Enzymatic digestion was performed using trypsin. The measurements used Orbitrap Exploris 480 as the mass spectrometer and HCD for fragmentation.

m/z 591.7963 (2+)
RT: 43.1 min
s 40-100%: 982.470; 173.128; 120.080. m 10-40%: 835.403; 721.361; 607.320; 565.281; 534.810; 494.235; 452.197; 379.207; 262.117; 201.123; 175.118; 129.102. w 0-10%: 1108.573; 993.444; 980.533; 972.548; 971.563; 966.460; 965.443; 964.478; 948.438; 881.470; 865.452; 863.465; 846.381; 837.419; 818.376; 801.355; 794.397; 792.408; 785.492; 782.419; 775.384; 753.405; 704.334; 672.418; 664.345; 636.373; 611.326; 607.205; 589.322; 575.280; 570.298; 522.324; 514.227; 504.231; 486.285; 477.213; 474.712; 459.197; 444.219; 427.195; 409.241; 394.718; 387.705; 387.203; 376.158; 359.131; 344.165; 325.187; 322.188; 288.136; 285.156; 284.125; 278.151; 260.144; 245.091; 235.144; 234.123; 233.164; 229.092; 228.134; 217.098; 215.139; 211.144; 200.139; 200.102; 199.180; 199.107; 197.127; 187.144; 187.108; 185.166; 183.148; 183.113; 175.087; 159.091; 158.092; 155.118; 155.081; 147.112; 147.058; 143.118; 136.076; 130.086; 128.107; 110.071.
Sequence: SIFNNLDGFR
P(correct): 99%
PTMs: none
Matched intensity: 62%
Backbone bonds with an ion: 8 of 9
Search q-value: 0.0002
Neutral mass: 1181.578 Da
Peak annotations: y1 175.12 | y2 322.19 | y3 379.21 | y4 494.24 | y5 607.32 | y6 721.36 | y7 835.40 | y8 982.47 | b2 201.12 | y1-NH3 158.09 | y4-NH3 477.21 | y6-NH3 704.33 | y7-NH3 818.38 | y8-NH3 965.44 | b2-H2O 183.11 | b4-H2O 444.22 | a2 173.13 | NL-CO internal 200.14 | NL internal 228.13 | NN internal 229.09 | FN-CO internal 234.12 | FN internal 262.12 | FNN internal 376.16 | imm. F 120.08